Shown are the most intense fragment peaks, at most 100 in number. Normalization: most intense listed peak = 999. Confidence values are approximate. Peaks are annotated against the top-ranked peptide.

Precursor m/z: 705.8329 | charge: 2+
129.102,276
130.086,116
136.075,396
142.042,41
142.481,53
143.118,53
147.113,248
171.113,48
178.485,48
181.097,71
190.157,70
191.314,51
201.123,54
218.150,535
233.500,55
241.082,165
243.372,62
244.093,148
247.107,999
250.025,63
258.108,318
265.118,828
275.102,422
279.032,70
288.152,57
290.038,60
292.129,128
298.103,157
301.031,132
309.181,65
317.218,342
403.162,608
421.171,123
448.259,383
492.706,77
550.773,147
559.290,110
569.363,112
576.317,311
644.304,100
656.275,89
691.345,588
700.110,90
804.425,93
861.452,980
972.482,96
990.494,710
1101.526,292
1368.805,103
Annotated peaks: 147.113 (y1), 218.150 (y2), 317.218 (y3), 448.259 (y4), 576.317 (y5), 691.345 (y6), 804.425 (y7), 861.452 (y8), 990.494 (y9), 421.171 (b3), 129.102 (y1-H2O), 130.086 (y1-NH3), 201.123 (y2-NH3), 559.290 (y5-NH3), 972.482 (y9-H2O), 1101.526 (y10-NH3), 550.773 (y10-H2O++), 275.102 (b2-H2O), 403.162 (b3-H2O), 265.118 (a2), 143.118 (internal-GL-CO), 171.113 (internal-GL), 244.093 (internal-DQ), 258.108 (internal-QE), 292.129 (internal-YQ), 136.075 (Y immonium)
Plausible peptides:
1) EYQEGLDQMVAK (confidence 99%)
PTMs: none
Formula: C60H95N15O22S
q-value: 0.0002
Taxon: Candidatus Thiodictyon
Residues the ladder does not order: E1-Q3

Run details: Taxonomy: Candidatus Thiodictyon syntrophicum str. Cad16. Purple sulfur bacterium str. Cad16T cultures were incubated in dialysis bags in the Lake Cadagno chemocline for three months. Samples were taken during day (light) and night (dark) to compare the proteome by label-free quantitative proteomics. Sample details: strain: Cad16T; genome: GCA_002813775.1; material: cells from in situ dialysis bag culture; medium: autotrophic Pfennig's medium II; setting: Lake Cadagno chemocline, in situ. The proteins had been digested by trypsin. Mass spectrometer: Q Exactive. Fragmentation method: HCD.